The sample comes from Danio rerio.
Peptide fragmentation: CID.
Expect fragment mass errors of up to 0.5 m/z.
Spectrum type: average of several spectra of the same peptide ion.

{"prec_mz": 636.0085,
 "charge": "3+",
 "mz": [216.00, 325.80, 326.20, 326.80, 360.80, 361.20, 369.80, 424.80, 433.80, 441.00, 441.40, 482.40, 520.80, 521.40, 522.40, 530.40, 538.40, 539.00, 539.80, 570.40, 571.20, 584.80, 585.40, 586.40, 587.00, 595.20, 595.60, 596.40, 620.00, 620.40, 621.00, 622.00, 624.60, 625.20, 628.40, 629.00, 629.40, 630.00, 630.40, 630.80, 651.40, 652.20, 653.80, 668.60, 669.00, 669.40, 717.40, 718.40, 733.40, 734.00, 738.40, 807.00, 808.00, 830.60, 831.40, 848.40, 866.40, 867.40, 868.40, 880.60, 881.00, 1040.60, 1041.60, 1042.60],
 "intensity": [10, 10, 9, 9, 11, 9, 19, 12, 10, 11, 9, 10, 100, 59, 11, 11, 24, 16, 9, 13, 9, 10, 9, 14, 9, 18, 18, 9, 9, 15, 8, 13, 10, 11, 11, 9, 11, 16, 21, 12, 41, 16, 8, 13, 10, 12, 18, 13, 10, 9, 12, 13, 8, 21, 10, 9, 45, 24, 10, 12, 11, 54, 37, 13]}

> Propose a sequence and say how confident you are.
HLSAEISQPIIFEFFK
ID confidence: 99%

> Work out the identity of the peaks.
520.80 (y8^2); 1040.60 (y8); 866.40 (b8); 651.40 (b6); 1041.60 (y8 isotope); 538.40 (b5); 867.40 (b8 isotope); 630.40 (prec-H2O^3); 830.60 (y6); 369.80 (b7^2); 595.60 (b11^2); 717.40 (y5); 539.00 (b10^2); 570.40 (y4); 807.00 (b14^2); 738.40 (b7); 880.60 (b15^2); 628.40 (y10^2); 733.40 (b13^2); 584.80 (y9^2); 482.40 (b9^2); 669.00 (b12^2); 831.40 (y6 isotope); 433.80 (b8^2); 441.40 (y3); 326.20 (b6^2)

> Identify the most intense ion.
m/z 520.80: y8^2, the last 8 residues (PIIFEFFK), charge 2+.